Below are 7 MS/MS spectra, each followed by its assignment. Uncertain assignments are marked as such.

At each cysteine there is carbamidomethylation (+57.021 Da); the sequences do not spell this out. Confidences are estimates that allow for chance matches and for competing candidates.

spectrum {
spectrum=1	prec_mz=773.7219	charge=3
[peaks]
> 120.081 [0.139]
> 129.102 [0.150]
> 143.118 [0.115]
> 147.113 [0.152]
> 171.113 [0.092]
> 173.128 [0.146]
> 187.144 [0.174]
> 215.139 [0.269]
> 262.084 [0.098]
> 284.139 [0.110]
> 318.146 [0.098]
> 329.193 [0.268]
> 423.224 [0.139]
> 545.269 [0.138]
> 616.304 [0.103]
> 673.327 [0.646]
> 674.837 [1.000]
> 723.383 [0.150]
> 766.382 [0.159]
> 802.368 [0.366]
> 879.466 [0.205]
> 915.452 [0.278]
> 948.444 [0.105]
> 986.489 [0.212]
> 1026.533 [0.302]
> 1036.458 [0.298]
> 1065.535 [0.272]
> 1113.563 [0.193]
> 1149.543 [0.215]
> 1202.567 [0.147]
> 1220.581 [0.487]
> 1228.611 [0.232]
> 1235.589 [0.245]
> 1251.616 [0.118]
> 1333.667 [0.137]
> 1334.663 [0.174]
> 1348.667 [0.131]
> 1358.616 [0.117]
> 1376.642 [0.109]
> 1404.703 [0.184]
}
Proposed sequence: K[Methyl]NMTSISEELSVALEGASEPGR (speculative); or KNMTSISE[Methyl]ELSVALEGASEPGR (speculative); or KNMTSISEE[Methyl]LSVALEGASEPGR (speculative)
Fragment matches, taking the likeliest candidate:
ion	m/z
b2-H2O++	120.081
y3	329.193
y5	545.269
y6	616.304
y7	673.327
y8	802.368
y9	915.452
y10	986.489
b12	1333.667
b12 13C	1334.663
b13	1404.703

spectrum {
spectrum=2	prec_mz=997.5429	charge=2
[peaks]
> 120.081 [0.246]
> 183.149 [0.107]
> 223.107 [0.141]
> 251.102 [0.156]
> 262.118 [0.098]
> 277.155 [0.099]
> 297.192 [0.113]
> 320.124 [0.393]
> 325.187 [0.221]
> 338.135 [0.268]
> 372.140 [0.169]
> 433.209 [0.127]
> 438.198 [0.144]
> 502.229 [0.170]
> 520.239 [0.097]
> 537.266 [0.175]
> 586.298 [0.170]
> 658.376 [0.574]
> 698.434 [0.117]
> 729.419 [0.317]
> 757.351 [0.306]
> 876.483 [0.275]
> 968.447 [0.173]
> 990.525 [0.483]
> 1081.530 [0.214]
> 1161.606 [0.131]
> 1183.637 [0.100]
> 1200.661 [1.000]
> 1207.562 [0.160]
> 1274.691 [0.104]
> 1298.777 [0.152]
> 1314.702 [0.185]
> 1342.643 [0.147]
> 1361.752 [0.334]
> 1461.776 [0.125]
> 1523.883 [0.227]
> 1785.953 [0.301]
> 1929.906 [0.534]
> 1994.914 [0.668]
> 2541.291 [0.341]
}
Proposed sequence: [Acetyl]-VYNTLTDTELAVVTSVVK (speculative)
Fragment matches:
ion	m/z
a2	277.155
b4-H2O	502.229
b4	520.239
y14-NH3++	729.419
y13	1361.752
b13	1461.776

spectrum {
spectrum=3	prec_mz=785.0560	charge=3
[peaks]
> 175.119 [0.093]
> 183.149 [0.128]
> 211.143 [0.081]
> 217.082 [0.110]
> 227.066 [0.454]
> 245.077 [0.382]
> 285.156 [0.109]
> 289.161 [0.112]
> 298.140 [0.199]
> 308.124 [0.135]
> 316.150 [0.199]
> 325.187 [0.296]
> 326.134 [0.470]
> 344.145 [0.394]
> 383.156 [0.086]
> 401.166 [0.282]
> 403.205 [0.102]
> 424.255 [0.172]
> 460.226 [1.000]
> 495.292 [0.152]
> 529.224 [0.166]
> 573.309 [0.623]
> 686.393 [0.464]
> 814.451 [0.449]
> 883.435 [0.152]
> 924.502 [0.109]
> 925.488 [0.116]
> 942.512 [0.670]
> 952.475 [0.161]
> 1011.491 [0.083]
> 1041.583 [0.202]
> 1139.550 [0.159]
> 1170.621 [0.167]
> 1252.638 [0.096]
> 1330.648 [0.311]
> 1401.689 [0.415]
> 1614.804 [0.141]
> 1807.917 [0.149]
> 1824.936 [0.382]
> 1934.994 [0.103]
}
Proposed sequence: [Acetyl]-DSVGQPINVACEVQQLLGNNR (good)
Fragment matches:
ion	m/z
y1	175.119
internal-PI-CO	183.149
internal-PI	211.143
a2	217.082
b2-H2O	227.066
b2	245.077
internal-VGQ	285.156
y2	289.161
a3	316.150
internal-PIN	325.187
b3-H2O	326.134
b3	344.145
b4-H2O	383.156
b4	401.166
y3	403.205
internal-PINV	424.255
y4	460.226
internal-PINVA	495.292
b5	529.224
y5	573.309
y6	686.393
y7	814.451
y8-NH3	925.488
y8	942.512
b9	952.475
y9	1041.583
y10	1170.621
y11	1330.648
y12	1401.689
y14	1614.804
y16-NH3	1807.917
y16	1824.936
y17-H2O	1934.994

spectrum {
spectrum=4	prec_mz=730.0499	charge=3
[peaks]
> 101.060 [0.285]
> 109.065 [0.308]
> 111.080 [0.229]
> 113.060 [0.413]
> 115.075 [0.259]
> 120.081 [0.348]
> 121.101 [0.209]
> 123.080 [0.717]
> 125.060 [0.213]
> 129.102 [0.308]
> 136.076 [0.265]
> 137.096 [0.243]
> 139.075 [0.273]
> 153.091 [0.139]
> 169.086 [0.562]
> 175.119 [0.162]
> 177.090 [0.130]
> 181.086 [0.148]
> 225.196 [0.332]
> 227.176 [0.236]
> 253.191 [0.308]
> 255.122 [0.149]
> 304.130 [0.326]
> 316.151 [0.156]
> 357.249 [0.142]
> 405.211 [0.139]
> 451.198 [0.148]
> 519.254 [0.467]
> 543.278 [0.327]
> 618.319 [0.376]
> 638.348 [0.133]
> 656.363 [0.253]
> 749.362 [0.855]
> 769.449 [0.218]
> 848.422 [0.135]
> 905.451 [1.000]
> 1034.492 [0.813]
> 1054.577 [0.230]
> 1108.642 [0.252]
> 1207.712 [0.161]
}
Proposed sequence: LSDGAVLIVDAVEGVMVNTER isolated at M+1 (firm)
Fragment matches:
ion	m/z
y1	175.119
internal-LI	227.176
b3	316.151
y3	405.211
y4	519.254
b6	543.278
y5	618.319
b7-H2O	638.348
b7	656.363
y6	749.362
b8	769.449
y7	848.422
y8	905.451
y9	1034.492
b11	1054.577

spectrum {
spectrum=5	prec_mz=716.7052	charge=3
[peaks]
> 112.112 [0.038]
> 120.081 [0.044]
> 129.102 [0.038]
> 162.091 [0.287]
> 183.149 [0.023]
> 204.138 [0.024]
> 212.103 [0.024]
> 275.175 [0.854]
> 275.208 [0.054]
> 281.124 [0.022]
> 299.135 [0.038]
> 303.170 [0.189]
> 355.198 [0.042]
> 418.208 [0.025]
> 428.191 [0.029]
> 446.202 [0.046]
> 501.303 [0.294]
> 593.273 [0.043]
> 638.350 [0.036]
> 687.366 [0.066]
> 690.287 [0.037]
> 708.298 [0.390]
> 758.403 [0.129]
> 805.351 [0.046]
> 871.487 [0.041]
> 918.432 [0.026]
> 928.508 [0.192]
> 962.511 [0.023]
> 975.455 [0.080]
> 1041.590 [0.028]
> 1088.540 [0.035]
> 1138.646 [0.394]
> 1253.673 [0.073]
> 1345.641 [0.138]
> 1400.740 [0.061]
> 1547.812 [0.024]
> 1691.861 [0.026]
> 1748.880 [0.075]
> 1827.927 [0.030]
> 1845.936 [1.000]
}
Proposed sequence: [Delta:H(2)C(2)]-LYPGGSFFDPLGLAADPEKK (fair)
Fragment matches:
ion	m/z
a1	112.112
imm F	120.081
y1-H2O	129.102
internal-PGG	212.103
a2	275.175
y2	275.208
internal-PGGS	299.135
b2	303.170
internal-PEK	355.198
internal-PGGSF	446.202
y4	501.303
internal-PGGSFF	593.273
y6	687.366
y7	758.403
y8	871.487
y9	928.508
y10	1041.590
y11	1138.646
y12	1253.673
y13	1400.740
y14	1547.812
y16	1691.861
y17	1748.880
y18-H2O	1827.927
y18	1845.936

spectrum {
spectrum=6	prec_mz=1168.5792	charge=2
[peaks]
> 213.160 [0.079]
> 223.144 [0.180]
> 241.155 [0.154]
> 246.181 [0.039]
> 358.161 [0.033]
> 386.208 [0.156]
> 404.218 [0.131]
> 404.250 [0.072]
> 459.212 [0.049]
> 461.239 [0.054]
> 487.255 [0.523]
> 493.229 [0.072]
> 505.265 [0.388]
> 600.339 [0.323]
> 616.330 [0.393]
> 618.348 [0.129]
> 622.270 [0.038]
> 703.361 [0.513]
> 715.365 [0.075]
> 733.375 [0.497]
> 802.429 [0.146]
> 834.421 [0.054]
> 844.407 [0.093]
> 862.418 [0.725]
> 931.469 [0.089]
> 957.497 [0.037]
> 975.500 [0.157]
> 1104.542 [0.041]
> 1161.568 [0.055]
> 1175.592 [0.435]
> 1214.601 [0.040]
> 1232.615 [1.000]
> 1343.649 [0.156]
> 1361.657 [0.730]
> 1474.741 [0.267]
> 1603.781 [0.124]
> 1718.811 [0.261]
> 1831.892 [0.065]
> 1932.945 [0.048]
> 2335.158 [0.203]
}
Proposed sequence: [Delta:H(2)C(2)]-LTYTLDEIEGPFEVSPDGTVK (good)
Fragment matches:
ion	m/z
a2	213.160
b2-H2O	223.144
b2	241.155
y2	246.181
internal-LDE	358.161
b3-H2O	386.208
b3	404.218
y4	404.250
b4-H2O	487.255
internal-YTLD	493.229
b4	505.265
b5-H2O	600.339
y6	616.330
b5	618.348
y7	703.361
b6-H2O	715.365
b6	733.375
y8	802.429
a7	834.421
b7-H2O	844.407
b7	862.418
y9	931.469
b8-H2O	957.497
b8	975.500
b9	1104.542
b10	1161.568
y11	1175.592
y12-H2O	1214.601
y12	1232.615
y13-H2O	1343.649
y13	1361.657
y14	1474.741
y15	1603.781
y16	1718.811
y17	1831.892

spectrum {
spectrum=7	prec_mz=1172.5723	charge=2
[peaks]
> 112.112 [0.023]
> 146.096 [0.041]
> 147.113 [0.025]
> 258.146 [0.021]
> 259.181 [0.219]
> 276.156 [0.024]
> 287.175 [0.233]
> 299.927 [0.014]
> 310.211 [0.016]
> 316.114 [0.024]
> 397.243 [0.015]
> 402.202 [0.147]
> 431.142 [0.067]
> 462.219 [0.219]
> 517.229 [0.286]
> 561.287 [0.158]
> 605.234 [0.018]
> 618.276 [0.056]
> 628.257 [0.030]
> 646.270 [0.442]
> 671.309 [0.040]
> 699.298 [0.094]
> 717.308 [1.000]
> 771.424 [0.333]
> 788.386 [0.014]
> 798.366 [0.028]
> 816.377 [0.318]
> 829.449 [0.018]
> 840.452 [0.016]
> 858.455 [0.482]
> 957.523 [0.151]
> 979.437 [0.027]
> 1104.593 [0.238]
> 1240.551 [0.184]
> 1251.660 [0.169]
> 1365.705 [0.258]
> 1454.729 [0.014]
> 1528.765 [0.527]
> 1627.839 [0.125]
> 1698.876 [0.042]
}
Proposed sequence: [Delta:H(2)C(2)]-IFDDEAVYNFFVSPIVGEEK (good)
Fragment matches:
ion	m/z
a1	112.112
y1	147.113
y2-H2O	258.146
a2	259.181
y2	276.156
b2	287.175
internal-PIV	310.211
internal-DEA	316.114
internal-VSPI	397.243
b3	402.202
internal-DDEA	431.142
y4	462.219
b4	517.229
y5	561.287
a5	618.276
b5-H2O	628.257
b5	646.270
b6-H2O	699.298
b6	717.308
y7	771.424
a7	788.386
b7-H2O	798.366
b7	816.377
y8-H2O	840.452
y8	858.455
y9	957.523
b8	979.437
y10	1104.593
b10	1240.551
y11	1251.660
y12	1365.705
y13	1528.765
y14	1627.839
y15	1698.876

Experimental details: Organism(s): Nicotiana benthamiana. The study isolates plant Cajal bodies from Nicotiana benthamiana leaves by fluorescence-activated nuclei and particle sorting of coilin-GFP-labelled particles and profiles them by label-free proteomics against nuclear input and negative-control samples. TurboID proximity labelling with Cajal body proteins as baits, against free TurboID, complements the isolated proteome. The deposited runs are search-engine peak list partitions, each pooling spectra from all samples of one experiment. The proteins underwent trypsin digestion. Fragments with a clear isotope pattern were recalculated as singly charged ions.